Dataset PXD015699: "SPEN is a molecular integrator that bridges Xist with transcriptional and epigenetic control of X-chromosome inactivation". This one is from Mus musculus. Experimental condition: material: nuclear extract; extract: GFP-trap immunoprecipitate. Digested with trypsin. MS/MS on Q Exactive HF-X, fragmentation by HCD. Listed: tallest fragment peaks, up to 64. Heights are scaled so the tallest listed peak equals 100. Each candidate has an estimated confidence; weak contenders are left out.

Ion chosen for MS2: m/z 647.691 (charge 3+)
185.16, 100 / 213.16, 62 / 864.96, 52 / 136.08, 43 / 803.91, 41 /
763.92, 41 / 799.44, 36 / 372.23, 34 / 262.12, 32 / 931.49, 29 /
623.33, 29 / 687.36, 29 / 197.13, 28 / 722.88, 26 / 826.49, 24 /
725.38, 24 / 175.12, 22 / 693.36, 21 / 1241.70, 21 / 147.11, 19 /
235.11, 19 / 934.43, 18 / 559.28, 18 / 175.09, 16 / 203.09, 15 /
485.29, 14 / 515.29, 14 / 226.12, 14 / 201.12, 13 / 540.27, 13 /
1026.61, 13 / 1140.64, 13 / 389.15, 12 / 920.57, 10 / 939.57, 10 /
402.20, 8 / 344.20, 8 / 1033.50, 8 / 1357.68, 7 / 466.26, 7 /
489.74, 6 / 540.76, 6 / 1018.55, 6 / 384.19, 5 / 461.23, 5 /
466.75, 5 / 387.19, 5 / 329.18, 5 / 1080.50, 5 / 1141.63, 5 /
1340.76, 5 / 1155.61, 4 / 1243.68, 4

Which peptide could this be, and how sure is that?
LVMAGEVTNSLGQRLPQK - very high

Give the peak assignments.
147.11 [y1], 175.09 [int. MA-CO], 185.16 [a2], 201.12 [int. VT], 203.09 [int. MA], 213.16 [b2], 226.12 [int. PQ], 344.20 [b3], 372.23 [y3], 387.19 [int. GEVT], 389.15 [int. MAGE], 402.20 [int. VTNS], 763.92 [y14++], 799.44 [y15++], 826.49 [y7], 864.96 [y16++], 939.57 [y8], 1026.61 [y9], 1241.70 [y11], 1340.76 [y12]

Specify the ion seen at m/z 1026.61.
For m/z 1026.61, the assignment is y9: the last 9 residues (SLGQRLPQK), charge 1+.